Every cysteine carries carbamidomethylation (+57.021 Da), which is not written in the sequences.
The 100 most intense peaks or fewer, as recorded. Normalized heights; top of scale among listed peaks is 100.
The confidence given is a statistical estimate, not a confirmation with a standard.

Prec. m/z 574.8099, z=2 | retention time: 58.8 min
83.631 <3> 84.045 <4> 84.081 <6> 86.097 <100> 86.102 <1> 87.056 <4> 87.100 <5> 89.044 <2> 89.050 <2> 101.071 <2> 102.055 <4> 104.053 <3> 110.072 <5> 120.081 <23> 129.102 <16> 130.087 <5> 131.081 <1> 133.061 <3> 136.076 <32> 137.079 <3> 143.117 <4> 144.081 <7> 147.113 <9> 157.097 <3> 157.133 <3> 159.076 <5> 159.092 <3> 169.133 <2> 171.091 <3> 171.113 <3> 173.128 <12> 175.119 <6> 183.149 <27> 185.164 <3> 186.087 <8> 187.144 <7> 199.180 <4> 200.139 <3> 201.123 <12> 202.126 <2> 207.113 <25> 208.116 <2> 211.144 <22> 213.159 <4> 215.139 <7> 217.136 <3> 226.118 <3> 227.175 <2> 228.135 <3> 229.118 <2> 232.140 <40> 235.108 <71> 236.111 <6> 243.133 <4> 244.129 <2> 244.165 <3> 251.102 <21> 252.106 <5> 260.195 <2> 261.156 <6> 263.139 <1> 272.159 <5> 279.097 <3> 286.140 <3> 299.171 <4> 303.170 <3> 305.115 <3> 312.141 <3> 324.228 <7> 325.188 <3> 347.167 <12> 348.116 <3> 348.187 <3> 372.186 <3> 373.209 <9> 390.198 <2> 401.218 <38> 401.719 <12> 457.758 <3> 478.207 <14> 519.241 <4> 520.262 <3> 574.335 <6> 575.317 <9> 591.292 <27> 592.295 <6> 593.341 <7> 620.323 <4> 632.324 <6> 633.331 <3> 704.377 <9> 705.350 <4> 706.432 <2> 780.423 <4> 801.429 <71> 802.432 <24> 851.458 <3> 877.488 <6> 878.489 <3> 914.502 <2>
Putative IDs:
  YAIPIIMN[+0.9840]GR - 0.99
Mods: deamidation on N8; Formula: C52H85N13O14S; Matched intensity: 62%; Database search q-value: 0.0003; Stretches of unproven order: Y1-A2
Peaks accounted for:
86.097 imm L/I
235.108 b2
801.429 y7
232.140 y2
401.218 y7 2+
136.076 imm Y
591.292 y5
183.149 int IP-CO
207.113 a2
802.432 y7 M+1
211.144 int IP
478.207 y4
347.167 y3
401.719 y7 2+ M+1
704.377 y6
324.228 int IPI
175.119 y1
236.111 b2 M+1
592.295 y5 M+1
87.100 imm L/I M+1
199.180 int II-CO
348.187 b3
137.079 imm Y M+1
104.053 imm M
457.758 y8 2+
227.175 int II
208.116 a2 M+1

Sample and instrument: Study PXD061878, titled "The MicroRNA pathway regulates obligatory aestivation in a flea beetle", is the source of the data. Biological source: Psylliodes chrysocephalus. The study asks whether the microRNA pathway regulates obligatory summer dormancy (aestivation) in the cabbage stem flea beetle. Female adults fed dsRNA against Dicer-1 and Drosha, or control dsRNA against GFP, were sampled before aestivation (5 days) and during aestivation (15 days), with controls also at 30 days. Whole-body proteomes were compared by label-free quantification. The sample: material: whole body, adult females (pool of 4). enzyme=trypsin. Mass spectrometer: Q Exactive. Fragmentation method: HCD.